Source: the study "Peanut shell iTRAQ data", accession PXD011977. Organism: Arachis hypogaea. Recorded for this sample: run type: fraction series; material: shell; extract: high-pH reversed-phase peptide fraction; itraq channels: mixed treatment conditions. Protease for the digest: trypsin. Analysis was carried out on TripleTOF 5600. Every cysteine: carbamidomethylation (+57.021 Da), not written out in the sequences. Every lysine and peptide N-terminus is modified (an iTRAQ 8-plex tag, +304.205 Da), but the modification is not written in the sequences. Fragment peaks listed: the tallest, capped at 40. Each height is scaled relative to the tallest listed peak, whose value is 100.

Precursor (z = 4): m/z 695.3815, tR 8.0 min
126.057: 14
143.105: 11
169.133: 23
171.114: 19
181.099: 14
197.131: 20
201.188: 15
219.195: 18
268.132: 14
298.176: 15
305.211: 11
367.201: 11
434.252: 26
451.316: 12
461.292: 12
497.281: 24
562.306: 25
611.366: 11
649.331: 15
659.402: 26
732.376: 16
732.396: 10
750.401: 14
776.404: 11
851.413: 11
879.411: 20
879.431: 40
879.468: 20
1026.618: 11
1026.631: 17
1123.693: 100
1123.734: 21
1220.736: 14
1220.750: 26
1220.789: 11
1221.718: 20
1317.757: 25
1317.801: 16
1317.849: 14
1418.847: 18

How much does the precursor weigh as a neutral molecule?
Result 2777.497 Da; calc: (m/z − 1.00728) × 4.

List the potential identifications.
1. EQSTEPTSPVTPPPPKPQPR (99%)

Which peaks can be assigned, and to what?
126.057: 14 ?
143.105: 11 ?
169.133: 23 ?
171.114: 19 ?
181.099: 14 ?
197.131: 20 ?
201.188: 15 ?
219.195: 18 ?
268.132: 14 ?
298.176: 15 internal PVT
305.211: 11 whole tag
367.201: 11 ?
434.252: 26 b1+
451.316: 12 ?
461.292: 12 ?
497.281: 24 y4+
562.306: 25 b2+
611.366: 11 ?
649.331: 15 ?
659.402: 26 y9++
732.376: 16 b4-H2O+
732.396: 10 ?
750.401: 14 b4+
776.404: 11 ?
851.413: 11 ?
879.411: 20 ?
879.431: 40 b5+
879.468: 20 ?
1026.618: 11 ?
1026.631: 17 y6+
1123.693: 100 y7+
1123.734: 21 ?
1220.736: 14 y8+
1220.750: 26 ?
1220.789: 11 ?
1221.718: 20 ?
1317.757: 25 ?
1317.801: 16 y9+
1317.849: 14 ?
1418.847: 18 y10+

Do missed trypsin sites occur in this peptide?
No missed cleavages.

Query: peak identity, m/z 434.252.
At m/z 434.252 the ion is b1+, which denotes the first residue (E), charge 1+.

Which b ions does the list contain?
b1, b2, b4 and b5.

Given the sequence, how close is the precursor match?
The expected m/z is 695.3866, making the error -7.3 ppm.